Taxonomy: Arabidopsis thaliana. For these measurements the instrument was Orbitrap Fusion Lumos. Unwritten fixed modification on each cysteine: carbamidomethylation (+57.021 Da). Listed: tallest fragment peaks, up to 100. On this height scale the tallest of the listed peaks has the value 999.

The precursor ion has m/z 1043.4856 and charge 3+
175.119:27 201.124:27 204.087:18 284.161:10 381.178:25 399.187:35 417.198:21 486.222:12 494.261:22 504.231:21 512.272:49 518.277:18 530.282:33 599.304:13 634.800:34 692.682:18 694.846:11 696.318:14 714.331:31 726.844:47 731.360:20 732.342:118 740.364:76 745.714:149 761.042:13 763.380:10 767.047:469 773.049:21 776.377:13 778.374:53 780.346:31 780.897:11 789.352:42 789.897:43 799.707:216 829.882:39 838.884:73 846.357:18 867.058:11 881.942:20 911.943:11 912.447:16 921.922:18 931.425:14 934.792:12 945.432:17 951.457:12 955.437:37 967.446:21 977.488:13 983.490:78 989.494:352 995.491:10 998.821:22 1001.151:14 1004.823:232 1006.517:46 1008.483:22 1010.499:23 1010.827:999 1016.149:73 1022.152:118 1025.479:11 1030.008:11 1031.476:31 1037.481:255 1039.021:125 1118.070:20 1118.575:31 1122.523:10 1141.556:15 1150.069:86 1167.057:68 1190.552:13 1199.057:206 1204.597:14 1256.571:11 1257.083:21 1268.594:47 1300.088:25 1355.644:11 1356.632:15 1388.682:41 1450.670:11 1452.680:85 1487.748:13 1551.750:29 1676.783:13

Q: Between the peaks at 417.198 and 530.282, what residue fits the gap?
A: The interval measures 113.084 and matches leucine or isoleucine (L/I), residue mass 113.084.

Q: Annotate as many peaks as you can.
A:
- y(1)+, 175.119
- y(4)+, 518.277
- y(7)+, 763.380
- y(9)+, 951.457
- y(10)+, 1008.483
- y(12)+, 1268.594
- y(12)++, 634.800
- y(14)+, 1452.680
- y(14)++, 726.844
- y(15)+, 1551.750
- y(15)++, 776.377
- y(17)++, 911.943
- y(22)++, 1199.057
- y(23)++, 1256.571
- y(24)++, 1300.088
- y(25)++, 1356.632
- y(27)++, 1450.670
- y(27)+++, 967.446
- b(4)+, 417.198
- b(5)+, 530.282
- b(7)+, 732.342
- b(14)++, 789.352
- b(15)++, 838.884
- y(12)-CH4SO+, 1204.597
- y(14)-CH4SO+, 1388.682
- y(14)-CH4SO++, 694.846
- y(15)-CH4SO+, 1487.748
- y(19)-NH3++, 1030.008
- y(22)-H3PO4++, 1150.069
- y(22)-CH4SO++, 1167.057
- y(22)-NH3++, 1190.552
- b(4)-H2O+, 399.187
- b(5)-H2O+, 512.272
- b(6)-H2O+, 599.304
- b(7)-H2O+, 714.331
- b(10)-H3PO4+, 955.437
- b(14)-H3PO4++, 740.364
- b(14)-H2O++, 780.346
- b(15)-H3PO4++, 789.897
- b(15)-H2O++, 829.882
- b(17)-H3PO4++, 881.942
- b(17)-H2O++, 921.922
- a(2)+, 201.124
- precursor-H3PO4+++, 1010.827
- precursor-CH4SO+++, 1022.152
- precursor-H2O+++, 1037.481
- internal VPS, 284.161
- y(17)++ M+1, 912.447
- y(23)++ M+1, 1257.083

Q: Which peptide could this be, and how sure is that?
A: {"EVSTLSDPGS[Phospho]PRRDVPSPYGSTSSAPVM[Oxidation]R": 0.99}